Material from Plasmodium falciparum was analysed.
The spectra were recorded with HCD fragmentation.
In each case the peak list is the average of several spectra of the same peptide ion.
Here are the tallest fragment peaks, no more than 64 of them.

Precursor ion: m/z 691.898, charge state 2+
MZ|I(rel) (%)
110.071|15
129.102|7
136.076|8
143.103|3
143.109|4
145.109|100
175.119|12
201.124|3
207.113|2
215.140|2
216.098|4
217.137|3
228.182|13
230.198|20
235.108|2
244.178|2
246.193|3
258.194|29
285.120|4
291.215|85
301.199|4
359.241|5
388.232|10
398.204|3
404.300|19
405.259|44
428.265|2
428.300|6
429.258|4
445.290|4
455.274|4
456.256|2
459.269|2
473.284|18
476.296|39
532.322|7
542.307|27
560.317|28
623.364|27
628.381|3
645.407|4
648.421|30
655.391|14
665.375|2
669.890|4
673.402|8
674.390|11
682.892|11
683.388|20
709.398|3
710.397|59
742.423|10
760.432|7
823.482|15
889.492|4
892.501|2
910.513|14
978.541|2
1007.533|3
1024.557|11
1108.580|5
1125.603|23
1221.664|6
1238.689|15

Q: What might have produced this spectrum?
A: [+144.1021]-ITNSISFANK[+144.1021], 0.99

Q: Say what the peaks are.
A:
y1: 291.215
y2: 405.259
y3: 476.296
y4: 623.364
y5: 710.397
y6: 823.482
y7: 910.513
y8: 1024.557
y9: 1125.603
b1: 258.194
b2: 359.241
b3: 473.284
b4: 560.317
b5: 673.402
b6: 760.432
b8: 978.541
y2-17: 388.232
y3-17: 459.269
y7-18: 892.501
y8-17: 1007.533
y9-17: 1108.580
b3-18: 455.274
b3-17: 456.256
b4-18: 542.307
b5-18: 655.391
b6-18: 742.423
b7-18: 889.492
a1: 230.198
a3: 445.290
a4: 532.322
a5: 645.407
precursor-18(2+): 682.892
precursor-17(2+): 683.388
internal-SI: 201.124
internal-SF-28: 207.113
internal-TN: 216.098
internal-SF: 235.108
tag ion: 145.109

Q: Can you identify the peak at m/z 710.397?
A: The peak at m/z 710.397 belongs to y5, i.e. the last 5 residues (SFANK), charge 1+.

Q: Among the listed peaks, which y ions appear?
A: y1, y2, y3, y4, y5, y6, y7, y8 and y9.

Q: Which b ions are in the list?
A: b1, b2, b3, b4, b5, b6 and b8.